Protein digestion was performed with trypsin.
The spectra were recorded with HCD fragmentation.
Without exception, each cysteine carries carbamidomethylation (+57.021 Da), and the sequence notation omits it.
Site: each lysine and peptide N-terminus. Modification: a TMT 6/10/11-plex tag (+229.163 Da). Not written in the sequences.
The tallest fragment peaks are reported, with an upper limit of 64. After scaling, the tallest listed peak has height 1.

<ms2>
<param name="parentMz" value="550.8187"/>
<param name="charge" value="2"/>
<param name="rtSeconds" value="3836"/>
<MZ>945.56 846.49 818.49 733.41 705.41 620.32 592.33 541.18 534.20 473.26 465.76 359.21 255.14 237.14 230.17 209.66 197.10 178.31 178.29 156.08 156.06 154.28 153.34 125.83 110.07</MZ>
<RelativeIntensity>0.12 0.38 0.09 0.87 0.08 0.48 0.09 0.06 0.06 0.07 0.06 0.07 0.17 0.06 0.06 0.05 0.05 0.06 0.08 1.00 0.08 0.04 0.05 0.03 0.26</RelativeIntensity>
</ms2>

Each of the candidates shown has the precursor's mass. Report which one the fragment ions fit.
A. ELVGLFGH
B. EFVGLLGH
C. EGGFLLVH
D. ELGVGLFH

Candidate C. Matches among the b and y ions: 4 for A, 3 for B, 8 for C and 4 for D.

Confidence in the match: 0.99
Fragment matches: 156.08 [y(1)], 255.14 [y(2)], 359.21 [b(1)], 473.26 [b(3)], 620.32 [b(4)], 733.41 [b(5)], 846.49 [b(6)], 945.56 [b(7)], 237.14 [y(2)-H2O], 592.33 [a(4)], 705.41 [a(5)], 818.49 [a(6)], 110.07 [imm. H], 230.17 [intact tag]